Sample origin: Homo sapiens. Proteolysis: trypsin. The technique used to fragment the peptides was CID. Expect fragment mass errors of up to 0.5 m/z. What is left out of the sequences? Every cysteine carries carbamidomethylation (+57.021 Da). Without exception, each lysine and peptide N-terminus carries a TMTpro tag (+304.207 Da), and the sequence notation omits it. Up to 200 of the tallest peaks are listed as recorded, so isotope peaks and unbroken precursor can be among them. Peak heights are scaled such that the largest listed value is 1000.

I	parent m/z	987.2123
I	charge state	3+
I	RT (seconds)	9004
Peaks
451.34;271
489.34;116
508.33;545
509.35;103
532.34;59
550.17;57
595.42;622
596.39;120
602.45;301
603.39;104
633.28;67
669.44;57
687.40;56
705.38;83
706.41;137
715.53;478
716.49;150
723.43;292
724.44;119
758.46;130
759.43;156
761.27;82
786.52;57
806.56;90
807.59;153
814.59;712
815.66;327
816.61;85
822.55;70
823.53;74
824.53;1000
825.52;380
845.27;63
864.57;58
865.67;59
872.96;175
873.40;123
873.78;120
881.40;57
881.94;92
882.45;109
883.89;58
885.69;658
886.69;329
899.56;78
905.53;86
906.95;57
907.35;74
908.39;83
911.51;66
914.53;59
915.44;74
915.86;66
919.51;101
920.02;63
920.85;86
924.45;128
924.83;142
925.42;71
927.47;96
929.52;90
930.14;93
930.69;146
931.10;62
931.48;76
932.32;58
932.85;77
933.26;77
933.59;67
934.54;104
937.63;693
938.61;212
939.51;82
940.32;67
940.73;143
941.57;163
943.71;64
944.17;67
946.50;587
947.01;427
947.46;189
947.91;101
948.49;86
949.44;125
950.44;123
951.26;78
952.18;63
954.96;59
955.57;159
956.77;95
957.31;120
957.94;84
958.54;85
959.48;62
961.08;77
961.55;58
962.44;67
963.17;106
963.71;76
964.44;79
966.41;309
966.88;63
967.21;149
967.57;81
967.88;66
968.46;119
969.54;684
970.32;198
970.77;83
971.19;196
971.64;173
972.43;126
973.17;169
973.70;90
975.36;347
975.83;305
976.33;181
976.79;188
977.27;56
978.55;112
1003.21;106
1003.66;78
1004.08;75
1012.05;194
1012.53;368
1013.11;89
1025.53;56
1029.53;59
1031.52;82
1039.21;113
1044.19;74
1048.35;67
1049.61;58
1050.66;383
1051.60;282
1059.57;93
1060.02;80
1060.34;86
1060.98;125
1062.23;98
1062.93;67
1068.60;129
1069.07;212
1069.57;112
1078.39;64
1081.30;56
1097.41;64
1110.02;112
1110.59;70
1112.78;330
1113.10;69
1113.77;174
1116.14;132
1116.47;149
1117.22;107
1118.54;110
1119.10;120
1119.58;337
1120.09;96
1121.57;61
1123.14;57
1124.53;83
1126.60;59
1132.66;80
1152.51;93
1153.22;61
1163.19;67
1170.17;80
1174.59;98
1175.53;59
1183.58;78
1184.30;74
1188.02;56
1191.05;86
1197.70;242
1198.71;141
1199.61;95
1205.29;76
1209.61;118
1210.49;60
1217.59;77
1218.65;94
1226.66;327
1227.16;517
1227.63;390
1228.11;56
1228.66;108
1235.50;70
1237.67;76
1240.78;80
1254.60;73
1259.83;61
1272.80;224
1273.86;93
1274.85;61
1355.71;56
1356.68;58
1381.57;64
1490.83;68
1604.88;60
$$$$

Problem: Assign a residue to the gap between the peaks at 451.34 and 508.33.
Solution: Observed difference: 56.99. Matching residue: glycine (G). Residue mass: 57.02.

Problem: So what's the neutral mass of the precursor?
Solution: In daltons, 2958.615, from (m/z − 1.00728) × 3.

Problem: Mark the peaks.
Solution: y1 +K 451.34; y2 +G 508.33; y3 +S 595.42; y4 +Q 723.43; y5 +T 824.53; y6 +L 937.63; y7 +L 1050.66; y8 +F 1197.70; y14(2+) 924.45; y18(2+) 1123.14; b2 +AL 489.34; b3 +I 602.45; b4 +I 715.53; b5 +V 814.59; b6 +A 885.69; b8 +VQ 1112.78; b9 +C 1272.80; b12 +GCD 1604.88; b14(2+) +GT 881.94; b15(2+) +F 955.57; b16(2+) +L 1012.53; b17(2+) +L 1068.60; b18(2+) +T 1119.58; b20(2+) +QS 1226.66; y4-NH3 706.41; b15-H2O(2+) 946.50; y2 isotope 509.35; y3 isotope 596.39; b3 isotope 603.39; b4 isotope 716.49; y4 isotope 724.44; b5 isotope 815.66; y5 isotope 825.52; b6 isotope 886.69; y6 isotope 938.61; y7 isotope 1051.60; y8 isotope 1198.71; b9 isotope 1273.86

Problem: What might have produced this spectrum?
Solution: {"ALIIVAVQCGCDGTFLLTQSGK": "99%"}

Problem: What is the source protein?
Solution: Serine/threonine-protein kinase Nek9 (NEK9, Q8TD19), residues 531 to 552.